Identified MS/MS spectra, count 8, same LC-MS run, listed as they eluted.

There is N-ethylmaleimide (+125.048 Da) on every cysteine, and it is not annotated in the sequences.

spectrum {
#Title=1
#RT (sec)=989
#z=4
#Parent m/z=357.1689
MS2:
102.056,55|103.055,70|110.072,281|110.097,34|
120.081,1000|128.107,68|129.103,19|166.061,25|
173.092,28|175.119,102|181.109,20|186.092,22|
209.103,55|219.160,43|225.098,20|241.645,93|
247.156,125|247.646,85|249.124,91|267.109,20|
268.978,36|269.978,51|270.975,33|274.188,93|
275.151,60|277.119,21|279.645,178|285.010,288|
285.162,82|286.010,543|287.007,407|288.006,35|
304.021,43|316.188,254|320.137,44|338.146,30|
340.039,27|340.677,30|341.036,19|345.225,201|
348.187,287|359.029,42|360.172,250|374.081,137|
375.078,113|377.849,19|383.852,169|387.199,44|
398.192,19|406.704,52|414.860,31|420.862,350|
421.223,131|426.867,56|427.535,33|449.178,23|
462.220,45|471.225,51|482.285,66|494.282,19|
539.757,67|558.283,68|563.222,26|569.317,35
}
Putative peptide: FEAHENESHAVR
Assignment confidence: secure
Competing matches: none found
Matched intensity: 44%
Bonds covered: 10 of 11
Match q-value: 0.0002
Fragment ions: imm. F (120.081), imm. H (110.072), y9³⁺ (360.172), y3 (345.225), y10³⁺ (383.852), y1 (175.119), y4²⁺ (241.645), y2 (274.188), a2 (249.124), y5²⁺ (285.162), y9²⁺ (539.757), y4 (482.285), y11³⁺ (426.867), int. AH (209.103), imm. E (102.056), y7²⁺ (406.704), y8²⁺ (471.225), y8-H2O²⁺ (462.220), int. EAH-H2O (320.137), y5 (569.317), y6-H2O²⁺ (340.677), int. EAH (338.146), b2 (277.119), int. AH-CO (181.109), int. HE (267.109), int. SH (225.098), y7-NH3²⁺ (398.192)

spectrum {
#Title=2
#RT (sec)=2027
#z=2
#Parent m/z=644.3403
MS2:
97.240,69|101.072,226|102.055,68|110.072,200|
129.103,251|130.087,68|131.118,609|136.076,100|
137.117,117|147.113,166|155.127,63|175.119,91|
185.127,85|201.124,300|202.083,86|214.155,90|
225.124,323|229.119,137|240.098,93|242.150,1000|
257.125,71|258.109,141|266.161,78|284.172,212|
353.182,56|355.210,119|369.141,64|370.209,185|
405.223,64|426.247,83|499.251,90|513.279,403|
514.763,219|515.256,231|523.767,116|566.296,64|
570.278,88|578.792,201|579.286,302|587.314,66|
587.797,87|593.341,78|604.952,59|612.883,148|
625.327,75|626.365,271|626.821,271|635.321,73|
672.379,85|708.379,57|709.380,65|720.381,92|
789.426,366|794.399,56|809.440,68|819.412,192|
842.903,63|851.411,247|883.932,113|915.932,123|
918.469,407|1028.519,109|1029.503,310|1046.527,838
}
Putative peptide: LQQEYISAAHK
Assignment confidence: secure
Competing matches: none found
Matched intensity: 69%
Bonds covered: 10 of 10
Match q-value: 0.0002
Protein: Golgin-84 (Golgin84, Q8SZ63)
Protein positions: 193-203
Fragment ions: b2 (242.150), y9 (1046.527), y8 (918.469), y5 (513.279), y7 (789.426), b2-NH3 (225.124), y9-NH3 (1029.503), y10-NH3²⁺ (579.286), int. IS (201.124), y6 (626.365), y1-H2O (129.103), y9-NH3²⁺ (515.256), imm. Q (101.072), y9-H2O²⁺ (514.763), y2 (284.172), y10-H2O²⁺ (578.792), imm. H (110.072), b3 (370.209), y1 (147.113), int. QE (258.109), y3 (355.210), y9²⁺ (523.767), y9-H2O (1028.519), imm. Y (136.076), int. QE-H2O (240.098), a2 (214.155), b4 (499.251), y10²⁺ (587.797), y4 (426.247), y2-H2O (266.161), int. QQ (257.125), imm. E (102.055), y1-NH3 (130.087), b3-NH3 (353.182)

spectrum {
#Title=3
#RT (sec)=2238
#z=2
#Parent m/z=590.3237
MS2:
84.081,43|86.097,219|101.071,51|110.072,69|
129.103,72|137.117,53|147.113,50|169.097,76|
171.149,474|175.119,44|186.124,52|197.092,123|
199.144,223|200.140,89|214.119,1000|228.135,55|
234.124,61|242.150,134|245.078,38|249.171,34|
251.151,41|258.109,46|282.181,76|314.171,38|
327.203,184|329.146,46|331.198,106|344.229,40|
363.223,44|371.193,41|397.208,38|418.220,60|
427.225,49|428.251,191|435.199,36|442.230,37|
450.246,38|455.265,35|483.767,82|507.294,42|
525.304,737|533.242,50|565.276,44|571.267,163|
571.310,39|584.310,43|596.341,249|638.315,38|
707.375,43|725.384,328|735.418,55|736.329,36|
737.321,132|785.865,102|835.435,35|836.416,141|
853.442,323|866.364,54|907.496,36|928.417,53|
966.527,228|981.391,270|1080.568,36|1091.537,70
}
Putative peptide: VNIQEAPPPSK
Assignment confidence: secure
Competing matches: none found
Matched intensity: 68%
Bonds covered: 9 of 10
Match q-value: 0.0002
Protein: Signal recognition particle receptor subunit alpha homolog (SrpRalpha, Q9U5L1)
Protein positions: 159-169
Fragment ions: b2 (214.119), y5 (525.304), y7 (725.384), y8 (853.442), y6 (596.341), y9 (966.527), imm. L/I (86.097), y4 (428.251), b3 (327.203), y8-NH3 (836.416), int. IQ (242.150), b2-NH3 (197.092), y3 (331.198), int. NI-CO (200.140), y9²⁺ (483.767), int. AP (169.097), y1-H2O (129.103), y8-H2O²⁺ (418.220), int. NI (228.135), a2 (186.124), imm. Q (101.071), y1 (147.113), y8²⁺ (427.225), int. QEA (329.146), int. QE (258.109), b5 (584.310), y7-H2O (707.375), imm. K-NH3 (84.081), y5-H2O (507.294), int. IQE (371.193), b6-NH3 (638.315), y3-NH3 (314.171), int. IQEA (442.230), y10 (1080.568), b4 (455.265), y8-H2O (835.435)

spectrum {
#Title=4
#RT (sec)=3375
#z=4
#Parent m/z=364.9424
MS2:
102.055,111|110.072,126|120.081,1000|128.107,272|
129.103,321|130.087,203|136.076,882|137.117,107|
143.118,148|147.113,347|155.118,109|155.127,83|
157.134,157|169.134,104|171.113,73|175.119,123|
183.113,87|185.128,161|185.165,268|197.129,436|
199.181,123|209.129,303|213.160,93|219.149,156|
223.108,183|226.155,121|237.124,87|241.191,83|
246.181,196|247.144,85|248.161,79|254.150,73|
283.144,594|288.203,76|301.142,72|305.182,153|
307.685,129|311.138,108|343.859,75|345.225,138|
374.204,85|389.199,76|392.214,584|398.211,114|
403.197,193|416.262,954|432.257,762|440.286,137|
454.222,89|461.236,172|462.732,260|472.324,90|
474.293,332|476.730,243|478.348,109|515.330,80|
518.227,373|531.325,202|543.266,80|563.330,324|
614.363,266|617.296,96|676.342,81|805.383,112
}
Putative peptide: RKDEFEFISGTK
Assignment confidence: secure
Competing matches: none found
Matched intensity: 25%
Bonds covered: 7 of 11
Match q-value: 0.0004
Fragment ions: imm. F (120.081), y4 (392.214), y1 (147.113), y1-H2O (129.103), b7²⁺ (476.730), y1-NH3 (130.087), b6²⁺ (403.197), y3 (305.182), b6 (805.383), imm. E (102.055), y4-H2O (374.204), b5 (676.342), y2 (248.161)

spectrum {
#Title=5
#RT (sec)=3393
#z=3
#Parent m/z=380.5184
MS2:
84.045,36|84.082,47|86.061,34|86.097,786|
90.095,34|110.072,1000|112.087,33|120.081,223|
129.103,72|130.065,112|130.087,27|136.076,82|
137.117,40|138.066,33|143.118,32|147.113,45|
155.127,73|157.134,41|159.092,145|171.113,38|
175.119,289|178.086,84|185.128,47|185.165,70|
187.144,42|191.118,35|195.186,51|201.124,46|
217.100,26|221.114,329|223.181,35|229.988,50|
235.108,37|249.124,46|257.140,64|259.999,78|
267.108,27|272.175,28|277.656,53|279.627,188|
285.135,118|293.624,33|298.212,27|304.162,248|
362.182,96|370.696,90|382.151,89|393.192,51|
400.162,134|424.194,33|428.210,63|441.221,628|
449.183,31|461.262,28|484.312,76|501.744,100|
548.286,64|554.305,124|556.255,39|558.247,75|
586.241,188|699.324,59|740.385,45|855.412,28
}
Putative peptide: HFDWLHER
Assignment confidence: secure
Competing matches: none found
Matched intensity: 74%
Bonds covered: 7 of 7
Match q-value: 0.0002
Protein: Sorting nexin (SH3PX1, Q9NCC3)
Protein positions: 258-265
Fragment ions: imm. H (110.072), imm. L/I (86.097), y3 (441.221), y3²⁺ (221.114), y1 (175.119), y2 (304.162), imm. F (120.081), b4 (586.241), imm. W (159.092), b3 (400.162), y4 (554.305), b2 (285.135), y7²⁺ (501.744), y5-NH3²⁺ (362.182), y5²⁺ (370.696), b3-H2O (382.151), a4 (558.247), a2 (257.140), y6²⁺ (428.210), b5 (699.324), y4²⁺ (277.656), y5 (740.385), imm. E-H2O (84.045), b4²⁺ (293.624), imm. R-NH3 (112.087), y3-NH3 (424.194), int. FDW (449.183), y6 (855.412), int. HE (267.108)

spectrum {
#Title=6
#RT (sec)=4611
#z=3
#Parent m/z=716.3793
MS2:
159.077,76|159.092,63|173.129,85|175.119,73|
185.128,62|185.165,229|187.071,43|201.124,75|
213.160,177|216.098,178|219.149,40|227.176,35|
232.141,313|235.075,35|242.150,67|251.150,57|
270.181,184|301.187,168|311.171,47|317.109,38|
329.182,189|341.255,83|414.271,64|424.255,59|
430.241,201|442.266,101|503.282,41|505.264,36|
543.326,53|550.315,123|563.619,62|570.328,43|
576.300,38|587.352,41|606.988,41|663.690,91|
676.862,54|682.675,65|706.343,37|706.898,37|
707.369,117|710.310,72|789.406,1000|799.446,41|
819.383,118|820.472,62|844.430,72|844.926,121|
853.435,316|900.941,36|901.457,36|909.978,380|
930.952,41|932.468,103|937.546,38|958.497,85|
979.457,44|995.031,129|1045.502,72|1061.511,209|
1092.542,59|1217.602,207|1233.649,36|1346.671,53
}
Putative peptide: SAGLLQPEHDGREIVVVDGR
Assignment confidence: probable
Competing matches: none found
Matched intensity: 60%
Bonds covered: 8 of 19
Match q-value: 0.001
Protein: Probable arginine--tRNA ligase, mitochondrial (ArgRS-m, Q8SXK2)
Protein positions: 298-317
Fragment ions: y14²⁺ (789.406), y16²⁺ (909.978), y15²⁺ (853.435), y2 (232.141), int. IV-CO (185.165), b4 (329.182), b3 (216.098), int. IV (213.160), a4 (301.187), y18²⁺ (995.031), y10²⁺ (550.315), y15-NH3²⁺ (844.926), b5 (442.266), y18³⁺ (663.690), b18²⁺ (958.497), b2 (159.077), y1 (175.119), y15-H2O²⁺ (844.430), int. LQ (242.150), a5 (414.271), b5-H2O (424.255), b4-H2O (311.171), b6 (570.328), y16-NH3²⁺ (901.457), int. LL (227.176)

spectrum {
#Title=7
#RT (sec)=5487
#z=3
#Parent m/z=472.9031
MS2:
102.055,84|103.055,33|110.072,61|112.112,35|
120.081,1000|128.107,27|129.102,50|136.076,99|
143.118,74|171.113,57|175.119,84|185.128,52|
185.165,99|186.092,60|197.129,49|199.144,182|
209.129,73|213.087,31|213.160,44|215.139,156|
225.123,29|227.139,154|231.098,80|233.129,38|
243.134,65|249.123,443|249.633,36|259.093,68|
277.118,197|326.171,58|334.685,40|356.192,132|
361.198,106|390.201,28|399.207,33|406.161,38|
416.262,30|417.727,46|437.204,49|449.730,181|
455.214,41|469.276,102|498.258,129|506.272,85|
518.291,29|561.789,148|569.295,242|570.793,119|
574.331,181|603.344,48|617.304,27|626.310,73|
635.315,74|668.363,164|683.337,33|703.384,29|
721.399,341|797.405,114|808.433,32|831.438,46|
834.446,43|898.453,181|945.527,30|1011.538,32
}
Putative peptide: FEELTEVAHWR
Assignment confidence: secure
Competing matches: none found
Matched intensity: 67%
Bonds covered: 10 of 10
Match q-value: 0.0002
Protein: Tudor and KH domain-containing protein homolog (papi, Q9VQ91)
Protein positions: 406-416
Fragment ions: imm. F (120.081), a2 (249.123), y4 (569.295), b2 (277.118), y7²⁺ (449.730), y7 (898.453), y5 (668.363), int. LT (215.139), y9-H2O²⁺ (561.789), y3 (498.258), y9²⁺ (570.793), y6 (797.405), y2 (361.198), y8²⁺ (506.272), y1 (175.119), imm. E (102.055), int. TE (231.098), y10²⁺ (635.315), int. VA-CO (143.118), y10-H2O²⁺ (626.310), int. EE (259.093), int. EL (243.134), imm. H (110.072), y5-NH3²⁺ (326.171), int. VA (171.113), int. LT-H2O (197.129), y5²⁺ (334.685), b3 (406.161), y3²⁺ (249.633), y6²⁺ (399.207), y8 (1011.538), int. TE-H2O (213.087), int. EL-H2O (225.123), y6-H2O²⁺ (390.201)

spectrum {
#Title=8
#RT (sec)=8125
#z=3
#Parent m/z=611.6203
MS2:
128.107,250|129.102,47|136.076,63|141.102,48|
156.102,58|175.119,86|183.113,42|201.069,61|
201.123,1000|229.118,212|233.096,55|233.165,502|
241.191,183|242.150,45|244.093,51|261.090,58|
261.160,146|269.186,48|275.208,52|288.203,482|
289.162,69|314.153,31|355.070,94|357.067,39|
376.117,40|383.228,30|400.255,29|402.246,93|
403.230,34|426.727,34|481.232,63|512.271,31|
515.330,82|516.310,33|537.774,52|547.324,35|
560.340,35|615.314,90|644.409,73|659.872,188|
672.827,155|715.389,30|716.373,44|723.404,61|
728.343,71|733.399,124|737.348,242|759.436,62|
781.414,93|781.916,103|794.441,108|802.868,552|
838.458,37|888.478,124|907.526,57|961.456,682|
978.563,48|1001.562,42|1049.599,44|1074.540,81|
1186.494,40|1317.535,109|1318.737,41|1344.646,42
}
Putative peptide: DIMEDCIEDKLDLR
Assignment confidence: secure
Competing matches: none found
Matched intensity: 47%
Bonds covered: 12 of 13
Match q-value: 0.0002
Protein: Protein ROP (Rop, Q07327)
Protein positions: 492-505
Fragment ions: a2 (201.123), y12²⁺ (802.868), y2 (288.203), y11²⁺ (737.348), b2 (229.118), y10²⁺ (672.827), y7 (888.478), b10 (1317.535), y9²⁺ (615.314), y1 (175.119), y5 (644.409), y11-H2O²⁺ (728.343), y6 (759.436), int. ME (261.090), int. ME-CO (233.096), y10 (1344.646), y8 (1001.562), int. MED (376.117), y3 (403.230), y4 (516.310)

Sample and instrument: The sample was obtained from Drosophila melanogaster. The proteins underwent trypsin digestion. Instrument: Q Exactive Plus (fragmentation by HCD).